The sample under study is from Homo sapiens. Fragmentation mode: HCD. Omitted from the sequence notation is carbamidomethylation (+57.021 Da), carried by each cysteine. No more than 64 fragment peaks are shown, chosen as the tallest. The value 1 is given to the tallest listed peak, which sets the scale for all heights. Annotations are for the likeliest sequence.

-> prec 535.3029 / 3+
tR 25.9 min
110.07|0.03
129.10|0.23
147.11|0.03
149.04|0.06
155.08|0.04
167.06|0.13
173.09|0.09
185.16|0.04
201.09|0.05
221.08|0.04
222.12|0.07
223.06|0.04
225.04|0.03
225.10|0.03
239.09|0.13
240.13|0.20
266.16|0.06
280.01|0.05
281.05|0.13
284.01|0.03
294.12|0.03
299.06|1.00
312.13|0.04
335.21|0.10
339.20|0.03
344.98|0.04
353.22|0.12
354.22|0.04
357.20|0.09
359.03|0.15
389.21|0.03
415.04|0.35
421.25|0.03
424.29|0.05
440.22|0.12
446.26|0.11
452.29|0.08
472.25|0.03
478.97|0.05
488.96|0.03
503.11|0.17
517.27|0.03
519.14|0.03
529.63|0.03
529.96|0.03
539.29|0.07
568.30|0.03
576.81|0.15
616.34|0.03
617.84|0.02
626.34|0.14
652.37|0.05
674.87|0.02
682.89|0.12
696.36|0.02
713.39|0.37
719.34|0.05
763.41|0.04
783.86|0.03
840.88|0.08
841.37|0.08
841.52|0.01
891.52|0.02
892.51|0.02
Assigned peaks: 147.11 is y1 +K, 389.21 is y3 +NQ, 517.27 is y4 +Q, 616.34 is y5 +V, 713.39 is y6 +P, 357.20 is y6++, 421.25 is y7++ +K, 576.81 is y10++ +SSH, 682.89 is y12++ +LV, 240.13 is b2 +(pyro)-QK, 353.22 is b3 +L, 452.29 is b4 +V, 763.41 is b7 +SSH, 446.26 is b8++ +K, 129.10 is y1-H2O, 696.36 is y6-NH3, 568.30 is y10-NH3++, 222.12 is b2-H2O, 335.21 is b3-H2O, 424.29 is a4, 529.63 is prec-NH3+++, 294.12 is internal SSH-H2O, 312.13 is internal SSH, 440.22 is internal SSHK, 110.07 is H immonium, 529.96 is prec-NH3+++ isotope
Candidates: {"(pyro)-QKLVSSHKPVQNQK": 0.99}
PTMs: cyclisation to pyroglutamate on the N-terminus | Formula: C70H118N22O21 | Theoretical neutral mass: 1602.8842 Da | Precursor error: +1.7 ppm | Source protein: Aurora kinase A (AURKA, O14965) | Location: 62-75 | Observed mass: 1602.887 Da